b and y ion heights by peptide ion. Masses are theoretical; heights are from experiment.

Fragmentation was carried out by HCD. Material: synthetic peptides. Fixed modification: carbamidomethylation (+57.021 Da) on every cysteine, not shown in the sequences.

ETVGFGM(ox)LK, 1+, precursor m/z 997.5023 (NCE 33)
[668.344,100] (y6)
[464.254,79] (y4)
[407.232,39] (y3)
[260.197,37] (y2)
[767.412,28] (y7)
[387.187,25] (b4)
[591.277,25] (b6)
[147.113,21] (y1)
[611.322,18] (y5)
[231.098,12] (b2)

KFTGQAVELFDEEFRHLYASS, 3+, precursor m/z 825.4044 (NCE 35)
[967.973,100] (b16^2+)
[861.446,97] (b8)
[633.336,79] (b6)
[899.444,79] (b15^2+)
[193.082,76] (y2)
[974.531,56] (b9)
[732.404,50] (b7)
[276.171,47] (b2)
[980.495,38] (y8)
[1024.515,35] (b17^2+)
[562.298,29] (b5)
[1353.607,29] (y11)
[833.426,26] (y7)
[1238.580,26] (y10)
[106.050,24] (y1)
[1109.537,24] (y9)
[677.307,21] (y11^2+)
[377.218,15] (b3)
[431.227,15] (b8^2+)
[1236.626,15] (b11)
[1500.675,15] (y12)
[317.171,12] (b6^2+)
[366.706,12] (b7^2+)
[427.182,12] (y4)
[264.119,9] (y3)
[807.383,9] (y13^2+)
[417.217,6] (y7^2+)
[434.240,6] (b4)
[1106.047,6] (b18^2+)
[1121.599,6] (b10)
[281.653,3] (b5^2+)

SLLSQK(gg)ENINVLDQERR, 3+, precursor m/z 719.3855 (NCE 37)
[921.974,100] (y14^2+)
[201.123,87] (b2)
[693.360,63] (y11^2+)
[814.429,59] (y12^2+)
[588.321,49] (y4)
[628.839,44] (y10^2+)
[175.119,41] (y1)
[978.516,35] (y15^2+)
[331.220,19] (y2)
[294.664,16] (y4^2+)
[878.458,16] (y13^2+)
[913.468,16] (b15^2+)
[166.114,13] (y2^2+)
[314.207,13] (b3)
[515.275,12] (y8^2+)
[571.817,12] (y9^2+)
[703.348,7] (y5)
[816.432,5] (y6)
[1029.544,5] (y8)
[408.720,4] (y6^2+)
[1256.671,3] (y10)
[352.178,2] (y5^2+)
[900.479,2] (b7)
[1014.521,2] (b8)
[1142.628,2] (y9)
[460.263,1] (y3)
[771.436,1] (b6)

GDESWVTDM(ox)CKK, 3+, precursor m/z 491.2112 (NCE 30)
[798.348,100] (y6)
[449.212,60] (y7^2+)
[585.768,55] (y9^2+)
[173.056,54] (b2)
[897.417,47] (y7)
[542.252,46] (y8^2+)
[399.678,40] (y6^2+)
[650.289,26] (y10^2+)
[697.301,24] (y5)
[582.274,20] (y4)
[147.113,18] (y1)
[302.098,10] (b3)
[435.238,7] (y3)
[275.208,6] (y2)
[291.641,6] (y4^2+)
[349.154,4] (y5^2+)
[389.130,4] (b4)
[1083.496,2] (y8)

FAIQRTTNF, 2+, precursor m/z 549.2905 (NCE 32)
[879.468,100] (y7)
[766.384,80] (y6)
[219.113,55] (b2)
[950.505,46] (y8)
[638.326,28] (y5)
[166.086,25] (y1)
[932.495,18] (b8)
[818.452,14] (b7)
[280.129,8] (y2)
[616.357,7] (b5)
[332.197,4] (b3)
[440.238,4] (y7^2+)
[717.404,4] (b6)
[466.751,2] (b8^2+)
[475.756,1] (y8^2+)

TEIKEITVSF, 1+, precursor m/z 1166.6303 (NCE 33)
[601.319,100] (b5)
[231.098,64] (b2)
[714.403,52] (b6)
[472.277,34] (b4)
[344.182,31] (b3)
[815.451,26] (b7)
[914.519,21] (b8)
[1001.551,10] (b9)
[823.456,9] (y7)

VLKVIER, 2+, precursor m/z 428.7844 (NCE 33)
[644.409,100] (y5)
[516.314,89] (y4)
[417.246,36] (y3)
[175.119,34] (y1)
[322.708,27] (y5^2+)
[757.493,19] (y6)
[379.250,13] (y6^2+)
[213.160,9] (b2)
[304.162,6] (y2)
[341.255,5] (b3)
[440.323,5] (b4)

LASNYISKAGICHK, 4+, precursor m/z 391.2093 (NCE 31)
[685.345,100] (y6)
[614.308,60] (y5)
[444.202,38] (y3)
[185.128,36] (b2)
[147.113,28] (y1)
[284.172,22] (y2)
[272.160,20] (b3)
[407.224,19] (y7^2+)
[450.740,12] (y8^2+)
[557.286,11] (y4)
[645.835,10] (y11^2+)
[343.176,8] (y6^2+)
[507.282,8] (y9^2+)
[689.351,8] (y12^2+)
[900.472,6] (y8)
[307.658,5] (y5^2+)
[588.813,4] (y10^2+)
[813.440,4] (y7)
[279.147,2] (y4^2+)
[503.272,2] (b10^2+)

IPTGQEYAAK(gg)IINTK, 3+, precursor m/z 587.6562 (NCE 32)
[588.372,100] (y5)
[475.287,81] (y4)
[362.203,62] (y3)
[824.439,59] (y14^2+)
[901.547,54] (y7)
[830.509,47] (y6)
[626.314,39] (b6)
[972.584,36] (y8)
[248.160,30] (y2)
[789.378,28] (b7)
[451.277,26] (y7^2+)
[415.758,25] (y6^2+)
[860.415,23] (b8)
[147.113,20] (y1)
[1135.647,19] (y9)
[775.912,18] (y13^2+)
[931.452,15] (b9)
[211.144,13] (b2)
[725.388,12] (y12^2+)
[1264.690,12] (y10)
[486.795,9] (y8^2+)
[497.272,9] (b5)
[568.327,5] (y9^2+)
[696.878,5] (y11^2+)
[700.383,4] (b12^2+)